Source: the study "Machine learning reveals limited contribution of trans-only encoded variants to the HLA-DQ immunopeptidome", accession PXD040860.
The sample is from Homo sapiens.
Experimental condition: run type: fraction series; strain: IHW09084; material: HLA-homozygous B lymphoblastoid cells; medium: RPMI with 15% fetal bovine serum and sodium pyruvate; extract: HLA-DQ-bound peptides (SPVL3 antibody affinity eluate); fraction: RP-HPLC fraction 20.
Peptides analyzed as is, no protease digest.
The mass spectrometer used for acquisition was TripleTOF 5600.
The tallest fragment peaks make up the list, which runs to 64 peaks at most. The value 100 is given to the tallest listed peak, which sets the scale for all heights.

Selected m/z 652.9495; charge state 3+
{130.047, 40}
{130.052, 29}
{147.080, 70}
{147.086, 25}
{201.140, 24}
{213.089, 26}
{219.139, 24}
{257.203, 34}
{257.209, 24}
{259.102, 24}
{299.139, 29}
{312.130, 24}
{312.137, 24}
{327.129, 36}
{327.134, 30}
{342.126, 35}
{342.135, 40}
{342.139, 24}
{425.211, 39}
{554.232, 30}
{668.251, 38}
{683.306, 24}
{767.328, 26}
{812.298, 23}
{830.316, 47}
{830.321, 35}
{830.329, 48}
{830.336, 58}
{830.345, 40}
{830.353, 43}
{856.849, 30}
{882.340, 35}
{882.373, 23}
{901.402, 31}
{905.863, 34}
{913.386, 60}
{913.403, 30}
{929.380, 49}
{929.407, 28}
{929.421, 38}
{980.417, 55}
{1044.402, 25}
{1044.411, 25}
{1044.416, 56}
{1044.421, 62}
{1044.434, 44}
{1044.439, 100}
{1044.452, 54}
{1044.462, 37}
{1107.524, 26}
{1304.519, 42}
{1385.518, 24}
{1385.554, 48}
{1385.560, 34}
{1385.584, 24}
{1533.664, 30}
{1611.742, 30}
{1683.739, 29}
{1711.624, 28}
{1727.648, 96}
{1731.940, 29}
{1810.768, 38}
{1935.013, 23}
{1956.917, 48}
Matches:
1. SSHLEEM[Oxidation]VDPEDPDNVQ [90%]
PTMs: oxidation on M7; Molecular formula: C79H121N21O35S; Error: +10.8 ppm; Intensity explained: 18%; Bonds covered: 8 of 16; Source protein: Interferon alpha/beta receptor 2 (IFNAR2, P48551); Residues: 450-466; Species: Homo sapiens; Neutral mass: 1955.827 Da; Residues the ladder does not order: S1-H3, P10-D12, P13-V16
Peak identities: y8 = 913.386 | b7 = 830.336 | b12 = 1385.554 | b9 = 1044.434 | b4 = 425.211 | b16 = 1810.768 | b16^2 = 905.863 | y1-17 = 130.052 | b8 = 929.407 | b6 = 683.306 | b3 = 312.130